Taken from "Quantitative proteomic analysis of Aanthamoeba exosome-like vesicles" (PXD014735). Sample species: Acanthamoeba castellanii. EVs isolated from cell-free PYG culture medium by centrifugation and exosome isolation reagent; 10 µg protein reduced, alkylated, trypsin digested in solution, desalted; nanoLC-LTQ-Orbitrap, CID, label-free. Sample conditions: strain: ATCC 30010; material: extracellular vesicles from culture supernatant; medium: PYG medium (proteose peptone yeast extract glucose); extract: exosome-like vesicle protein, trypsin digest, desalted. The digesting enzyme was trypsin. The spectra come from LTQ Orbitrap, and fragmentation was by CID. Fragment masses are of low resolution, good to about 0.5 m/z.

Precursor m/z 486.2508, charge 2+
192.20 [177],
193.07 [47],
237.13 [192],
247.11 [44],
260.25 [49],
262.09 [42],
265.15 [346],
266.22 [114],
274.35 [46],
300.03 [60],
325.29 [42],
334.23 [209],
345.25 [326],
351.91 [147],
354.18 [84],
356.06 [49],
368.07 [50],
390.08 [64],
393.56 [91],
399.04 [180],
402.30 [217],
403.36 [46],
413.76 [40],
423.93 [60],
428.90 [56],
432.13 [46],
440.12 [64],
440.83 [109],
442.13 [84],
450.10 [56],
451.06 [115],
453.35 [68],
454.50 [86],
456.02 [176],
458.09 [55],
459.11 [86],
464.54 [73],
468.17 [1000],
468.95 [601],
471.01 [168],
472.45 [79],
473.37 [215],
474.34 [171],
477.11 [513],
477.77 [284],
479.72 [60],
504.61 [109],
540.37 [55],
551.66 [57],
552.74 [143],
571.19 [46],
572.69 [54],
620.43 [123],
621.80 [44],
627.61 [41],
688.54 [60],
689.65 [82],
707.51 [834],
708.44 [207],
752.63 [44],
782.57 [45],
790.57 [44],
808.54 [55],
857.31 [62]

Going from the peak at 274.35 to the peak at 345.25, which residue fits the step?
The gap equals 70.90 and corresponds to alanine (A), which has a residue mass of 71.04.

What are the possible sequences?
1. YTSFAGAVR 99%

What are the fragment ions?
707.51,y7
477.11,precursor-H2O++
265.15,b2
345.25,y3
402.30,y4
473.37,y5
334.23,b3-H2O
708.44,y7 isotope
237.13,a2
620.43,y6
354.18,y7++
808.54,y8
274.35,y2
403.36,y4 isotope
790.57,y8-H2O
247.11,b2-H2O